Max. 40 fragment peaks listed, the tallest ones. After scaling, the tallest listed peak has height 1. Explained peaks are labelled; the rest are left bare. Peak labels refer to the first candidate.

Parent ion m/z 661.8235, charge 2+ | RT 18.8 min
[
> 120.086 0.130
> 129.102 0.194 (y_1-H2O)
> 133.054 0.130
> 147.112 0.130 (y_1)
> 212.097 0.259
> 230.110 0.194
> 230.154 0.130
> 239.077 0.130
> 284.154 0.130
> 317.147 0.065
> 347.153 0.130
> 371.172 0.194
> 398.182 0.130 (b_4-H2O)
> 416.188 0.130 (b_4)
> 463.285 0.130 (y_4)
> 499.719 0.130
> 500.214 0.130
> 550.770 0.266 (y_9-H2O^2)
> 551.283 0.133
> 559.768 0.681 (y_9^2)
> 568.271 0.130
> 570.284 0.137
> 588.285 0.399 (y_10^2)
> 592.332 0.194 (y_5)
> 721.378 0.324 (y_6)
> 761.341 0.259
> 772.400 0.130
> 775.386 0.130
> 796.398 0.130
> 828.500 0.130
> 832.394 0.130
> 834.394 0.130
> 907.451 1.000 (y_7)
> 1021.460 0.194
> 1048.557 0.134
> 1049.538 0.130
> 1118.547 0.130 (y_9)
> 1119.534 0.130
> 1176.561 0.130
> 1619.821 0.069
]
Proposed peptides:
- FGPNWEETKSK (99%)
Modifications: none
Molecular formula: C60H87N15O19
Calculated monoisotopic mass: 1321.6303 Da
Matched intensity: 48%
Backbone bonds with an ion: 7 of 10
Residues the ladder does not order: P3-N4, T8-S10

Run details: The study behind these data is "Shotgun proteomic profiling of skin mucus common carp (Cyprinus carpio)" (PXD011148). The sample derives from Cyprinus carpio. Experimental condition: material: skin mucus; treatment: Ichthyophthirius multifiliis exposure by cohabitation; time: 1 day post-exposure; group: exposed 1 day. The enzyme used for digestion was trypsin. Spectrometer: TripleTOF 5600.